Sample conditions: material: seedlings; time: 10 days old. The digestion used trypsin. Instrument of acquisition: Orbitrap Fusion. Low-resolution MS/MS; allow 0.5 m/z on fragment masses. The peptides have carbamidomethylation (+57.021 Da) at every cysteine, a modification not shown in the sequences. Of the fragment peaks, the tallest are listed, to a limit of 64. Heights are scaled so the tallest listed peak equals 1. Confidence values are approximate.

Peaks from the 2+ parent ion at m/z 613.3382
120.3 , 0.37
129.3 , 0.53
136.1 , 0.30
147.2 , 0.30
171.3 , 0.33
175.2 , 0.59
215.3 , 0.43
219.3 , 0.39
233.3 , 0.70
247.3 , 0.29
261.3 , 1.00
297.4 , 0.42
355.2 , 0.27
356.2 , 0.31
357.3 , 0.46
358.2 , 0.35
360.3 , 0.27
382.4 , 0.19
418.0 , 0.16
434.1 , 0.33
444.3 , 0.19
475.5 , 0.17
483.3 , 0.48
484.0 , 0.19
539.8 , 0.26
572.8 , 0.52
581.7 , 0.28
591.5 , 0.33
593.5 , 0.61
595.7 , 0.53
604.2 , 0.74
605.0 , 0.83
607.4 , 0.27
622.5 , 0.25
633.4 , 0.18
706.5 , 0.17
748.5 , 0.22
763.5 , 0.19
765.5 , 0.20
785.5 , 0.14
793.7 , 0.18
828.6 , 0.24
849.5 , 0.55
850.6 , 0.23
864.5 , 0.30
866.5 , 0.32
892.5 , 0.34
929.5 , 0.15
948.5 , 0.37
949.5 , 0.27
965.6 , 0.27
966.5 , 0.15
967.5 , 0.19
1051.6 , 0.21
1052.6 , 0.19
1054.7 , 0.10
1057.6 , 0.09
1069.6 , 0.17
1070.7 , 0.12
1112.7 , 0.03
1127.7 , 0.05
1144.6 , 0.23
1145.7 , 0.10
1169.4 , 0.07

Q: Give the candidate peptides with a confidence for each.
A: FLVTGDVYRR
Conf.: confident, 99%

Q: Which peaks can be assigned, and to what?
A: immonium Y at 136.1 | y1 at 175.2 | a2 at 233.3 | b2 at 261.3 | y5++ at 355.2 | b3 at 360.3 | y7++ at 434.1 | y8++ at 483.3 | y4 at 593.5 | precursor-H2O++ at 604.2 | b6 at 633.4 | y6-NH3 at 748.5 | y6 at 765.5 | y7 at 866.5 | y8 at 965.6 | y8 isotope at 966.5 | b9 at 1051.6

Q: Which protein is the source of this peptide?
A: Phenylalanine--tRNA ligase, chloroplastic/mitochondrial (At3g58140, Q94K73), residues 177 to 186 (other genes whose proteins hold it: 1).